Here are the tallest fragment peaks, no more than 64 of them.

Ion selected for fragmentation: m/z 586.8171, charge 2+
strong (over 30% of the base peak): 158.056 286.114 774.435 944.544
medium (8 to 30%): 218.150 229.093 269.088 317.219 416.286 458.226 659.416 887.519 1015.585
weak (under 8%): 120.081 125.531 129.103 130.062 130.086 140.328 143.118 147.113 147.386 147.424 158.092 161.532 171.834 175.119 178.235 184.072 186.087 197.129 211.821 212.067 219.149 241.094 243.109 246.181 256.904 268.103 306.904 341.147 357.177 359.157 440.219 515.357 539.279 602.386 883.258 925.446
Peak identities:
- 147.113: y1 +K
- 218.150: y2 +A
- 317.219: y3 +V
- 416.286: y4 +V
- 515.357: y5 +V
- 602.386: y6 +S
- 659.416: y7 +G
- 774.435: y8 +D
- 887.519: y9 +I
- 944.544: y10 +G
- 1015.585: y11 +A
- 158.056: b1 +(carb)-N
- 229.093: b2 +A
- 286.114: b3 +G
- 129.103: y1-18
- 130.086: y1-17
- 212.067: b2-17
- 268.103: b3-18
- 269.088: b3-17
- 130.062: a1
- 357.177: int AGID
- 359.157: int DGSV
Shortlist:
1. (carb)-NAGIDGSVVVAK | moderate

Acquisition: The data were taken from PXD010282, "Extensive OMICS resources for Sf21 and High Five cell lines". Species listed for the study: Spodoptera frugiperda and Trichoplusia ni. Sample conditions: strain: High Five; material: cells; extract: tryptic peptides, high pH reversed-phase prefractionated; method: MaxQuant Andromeda peak list, HCD FTMS. Enzymatic digestion was performed using trypsin. Charge deconvolution was applied to those fragments whose charge was readable.